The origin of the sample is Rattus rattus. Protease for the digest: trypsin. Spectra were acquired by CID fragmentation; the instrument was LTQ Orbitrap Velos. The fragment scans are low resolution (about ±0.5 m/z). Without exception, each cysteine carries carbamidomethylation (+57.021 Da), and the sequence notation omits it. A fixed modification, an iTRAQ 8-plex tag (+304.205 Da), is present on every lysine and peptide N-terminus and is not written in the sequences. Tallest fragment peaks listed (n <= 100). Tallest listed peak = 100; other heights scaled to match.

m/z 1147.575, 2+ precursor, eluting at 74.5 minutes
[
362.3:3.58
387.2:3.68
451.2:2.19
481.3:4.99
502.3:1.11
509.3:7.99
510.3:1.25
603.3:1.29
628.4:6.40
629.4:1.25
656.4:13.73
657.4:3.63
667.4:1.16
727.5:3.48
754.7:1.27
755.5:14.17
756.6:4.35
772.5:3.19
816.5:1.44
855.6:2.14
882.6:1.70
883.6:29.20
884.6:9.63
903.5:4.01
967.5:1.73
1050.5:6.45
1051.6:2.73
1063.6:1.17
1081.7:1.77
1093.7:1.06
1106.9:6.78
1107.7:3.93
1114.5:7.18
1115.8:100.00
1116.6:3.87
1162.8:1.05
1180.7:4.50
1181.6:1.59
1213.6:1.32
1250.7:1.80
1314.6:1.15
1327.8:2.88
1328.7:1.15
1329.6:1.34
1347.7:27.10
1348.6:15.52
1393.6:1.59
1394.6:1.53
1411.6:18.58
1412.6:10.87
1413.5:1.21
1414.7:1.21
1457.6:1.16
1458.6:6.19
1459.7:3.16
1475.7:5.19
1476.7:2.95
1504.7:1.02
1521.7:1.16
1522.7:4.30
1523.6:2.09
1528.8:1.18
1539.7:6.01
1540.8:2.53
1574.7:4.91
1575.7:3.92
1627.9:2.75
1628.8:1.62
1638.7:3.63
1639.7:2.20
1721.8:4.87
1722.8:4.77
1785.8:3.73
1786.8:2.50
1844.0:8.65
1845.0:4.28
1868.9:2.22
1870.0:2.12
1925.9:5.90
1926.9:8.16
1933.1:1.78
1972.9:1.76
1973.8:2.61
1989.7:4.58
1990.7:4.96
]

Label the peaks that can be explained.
[(451.2, "y3 +EM[Oxidation]R"), (1114.5, "y9"), (1411.6, "y12 +PTV"), (1539.7, "y13 +Q"), (1638.7, "y14 +V"), (1785.8, "y15 +F"), (362.3, "b1 +G"), (509.3, "b2 +F"), (656.4, "b3 +F"), (755.5, "b4 +V"), (883.6, "b5 +Q"), (1180.7, "b8 +PTV"), (1327.8, "b9 +F"), (1414.7, "b10 +S"), (1528.8, "b11 +N"), (1627.9, "b12 +V"), (1844.0, "b14 +TD"), (1521.7, "y13-H2O"), (1522.7, "y13-NH3"), (1063.6, "b7-H2O"), (481.3, "a2"), (628.4, "a3"), (727.5, "a4"), (855.6, "a5"), (510.3, "b2 isotope"), (657.4, "b3 isotope"), (756.6, "b4 isotope"), (884.6, "b5 isotope"), (1181.6, "b8 isotope"), (1328.7, "b9 isotope"), (1412.6, "y12 isotope"), (1523.6, "y13-NH3 isotope"), (1540.8, "y13 isotope"), (1628.8, "b12 isotope"), (1639.7, "y14 isotope"), (1786.8, "y15 isotope"), (1845.0, "b14 isotope")]

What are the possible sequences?
GFFVQPTVFSNVTDEM[Oxidation]R
Match probability: 0.99
Next best: n/a

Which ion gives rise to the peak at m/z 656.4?
The ion b3 gives the peak at m/z 656.4; it corresponds to the first 3 residues (GFF), charge 1+.

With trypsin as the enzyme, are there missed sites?
No missed cleavages.

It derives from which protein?
Aldehyde dehydrogenase 1A1 (Aldh1a1, P51647, Rattus norvegicus), residues 379 to 395; number of other genes with the same peptide: 2.